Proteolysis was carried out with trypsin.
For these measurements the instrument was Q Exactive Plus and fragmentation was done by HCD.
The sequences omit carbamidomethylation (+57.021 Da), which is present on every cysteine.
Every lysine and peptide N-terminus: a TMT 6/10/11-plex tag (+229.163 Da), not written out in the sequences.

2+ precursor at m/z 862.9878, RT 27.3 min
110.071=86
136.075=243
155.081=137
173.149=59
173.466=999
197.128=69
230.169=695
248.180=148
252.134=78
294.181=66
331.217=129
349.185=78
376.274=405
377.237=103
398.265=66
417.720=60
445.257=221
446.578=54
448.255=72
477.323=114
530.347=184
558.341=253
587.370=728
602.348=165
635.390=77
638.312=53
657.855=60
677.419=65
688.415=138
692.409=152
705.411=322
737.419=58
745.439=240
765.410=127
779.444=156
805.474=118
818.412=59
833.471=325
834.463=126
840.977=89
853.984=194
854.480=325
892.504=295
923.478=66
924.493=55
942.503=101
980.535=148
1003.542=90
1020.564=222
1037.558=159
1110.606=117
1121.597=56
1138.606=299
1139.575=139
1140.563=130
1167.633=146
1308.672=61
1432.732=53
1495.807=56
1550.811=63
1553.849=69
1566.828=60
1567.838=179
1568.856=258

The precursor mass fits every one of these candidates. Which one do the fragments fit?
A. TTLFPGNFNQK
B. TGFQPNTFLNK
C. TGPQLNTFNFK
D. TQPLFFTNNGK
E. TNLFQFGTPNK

Option E: TNLFQFGTPNK. b and y ion matches: 3 for A, 2 for B, 2 for C, 2 for D and 15 for E.

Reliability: 99%
Peaks accounted for: 587.370 -> y3, 230.169 -> cleaved tag, 376.274 -> y1, 854.480 -> precursor-NH3++, 833.471 -> b5, 705.411 -> b4, 1138.606 -> b8, 892.504 -> y6, 558.341 -> b3, 745.439 -> y5, 1020.564 -> y7, 445.257 -> b2, 853.984 -> precursor-H2O++, 530.347 -> a3, 1037.558 -> b7, 980.535 -> b6, 1167.633 -> y8, 688.415 -> y4, 331.217 -> b1, 805.474 -> a5, 1110.606 -> a8, 1003.542 -> y7-NH3, 677.419 -> a4